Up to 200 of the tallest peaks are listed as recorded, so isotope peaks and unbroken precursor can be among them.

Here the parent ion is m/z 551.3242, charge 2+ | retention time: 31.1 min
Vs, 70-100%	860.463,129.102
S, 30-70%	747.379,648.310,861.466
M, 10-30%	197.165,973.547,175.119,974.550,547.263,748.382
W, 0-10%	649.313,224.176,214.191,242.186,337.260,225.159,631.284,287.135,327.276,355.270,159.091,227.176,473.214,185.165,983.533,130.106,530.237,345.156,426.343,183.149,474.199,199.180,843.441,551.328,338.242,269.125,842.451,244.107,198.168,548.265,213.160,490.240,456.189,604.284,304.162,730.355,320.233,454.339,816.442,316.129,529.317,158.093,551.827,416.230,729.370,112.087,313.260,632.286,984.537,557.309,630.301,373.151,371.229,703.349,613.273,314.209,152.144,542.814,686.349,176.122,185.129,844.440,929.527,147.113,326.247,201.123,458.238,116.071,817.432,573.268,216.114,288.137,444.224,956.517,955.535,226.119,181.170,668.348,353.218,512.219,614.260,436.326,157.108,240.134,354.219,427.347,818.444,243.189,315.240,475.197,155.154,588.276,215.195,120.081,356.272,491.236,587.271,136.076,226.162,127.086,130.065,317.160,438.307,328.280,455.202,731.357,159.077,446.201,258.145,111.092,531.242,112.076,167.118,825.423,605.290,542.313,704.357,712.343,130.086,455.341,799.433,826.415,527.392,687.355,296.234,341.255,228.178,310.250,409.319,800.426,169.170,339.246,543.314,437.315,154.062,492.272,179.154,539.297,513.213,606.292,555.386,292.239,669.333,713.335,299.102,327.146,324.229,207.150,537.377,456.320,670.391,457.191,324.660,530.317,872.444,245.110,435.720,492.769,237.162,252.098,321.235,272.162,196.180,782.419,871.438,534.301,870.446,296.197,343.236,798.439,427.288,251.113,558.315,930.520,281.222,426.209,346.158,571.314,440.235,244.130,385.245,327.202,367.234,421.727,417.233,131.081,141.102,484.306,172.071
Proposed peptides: {"KILVTGWER": "very high, 99%"}
Chemical formula: C51H84N14O13 | Precursor error: -0.3 ppm | Share of listed intensity explained: 70% | Bonds covered: 8 of 8 | Residues whose order the peaks leave open: none
Identified fragments:
- 860.463: y_7
- 747.379: y_6
- 648.310: y_5
- 861.466: y_7 isotope
- 973.547: y_8
- 175.119: y_1
- 974.550: y_8 isotope
- 547.263: y_4
- 748.382: y_6 isotope
- 649.313: y_5 isotope
- 224.176: b_2-H2O
- 214.191: a_2
- 242.186: b_2
- 337.260: b_3-H2O
- 225.159: b_2-NH3
- 631.284: y_5-NH3
- 287.135: y_2-NH3
- 327.276: a_3
- 355.270: b_3
- 159.091: imm W
- 227.176: IL internal
- 473.214: y_3-NH3
- 185.165: LV-CO internal
- 530.237: y_4-NH3
- 345.156: TGW internal
- 426.343: a_4
- 474.199: TGWE internal
- 199.180: IL-CO internal
- 843.441: y_7-NH3
- 551.328: precursor++
- 338.242: b_3-NH3
- 842.451: y_7-H2O
- 244.107: GW internal
- 548.265: y_4 isotope
- 213.160: LV internal
- 490.240: y_3
- 304.162: y_2
- 730.355: y_6-NH3
- 454.339: b_4
- 316.129: WE internal
- 158.093: y_1-NH3
- 551.827: precursor++ isotope
- 729.370: y_6-H2O
- 112.087: imm R-NH3
- 632.286: y_5-NH3 isotope
- 630.301: y_5-H2O
- 373.151: GWE internal
- 371.229: LVTG internal
- 314.209: LVT internal
- 542.814: precursor-NH3++
- 176.122: y_1 isotope
- 844.440: y_7-NH3 isotope
- 326.247: ILV internal
- 201.123: VT internal
- 216.114: GW-CO internal
- 288.137: WE-CO internal
- 444.224: VTGW internal
- 956.517: y_8-NH3
- 955.535: y_8-H2O
- 436.326: b_4-H2O
- 157.108: y_1-H2O
- 240.134: VTG-H2O internal
- 427.347: a_4 isotope
- 243.189: b_2 isotope
- 215.195: a_2 isotope
- 356.272: b_3 isotope
- 226.162: b_2-NH3 isotope
- 328.280: a_3 isotope
- 731.357: y_6-NH3 isotope
- 159.077: TG internal
- 258.145: VTG internal
- 531.242: y_4-NH3 isotope
- 455.341: b_4 isotope
- 527.392: a_5
- 228.178: IL internal isotope
- 339.246: b_3-NH3 isotope
- 543.314: precursor-NH3++ isotope
- 437.315: b_4-NH3
- 555.386: b_5
- 327.146: TGW-H2O internal
- 537.377: b_5-H2O
- 324.660: y_5++
- 245.110: GW internal isotope
- 296.197: LVT-H2O internal
- 346.158: TGW internal isotope
- 421.727: y_7-H2O++
- 131.081: TG-CO internal

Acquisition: Sample details: run type: standard. Ion dissociation was performed by HCD. Material: synthetic peptides.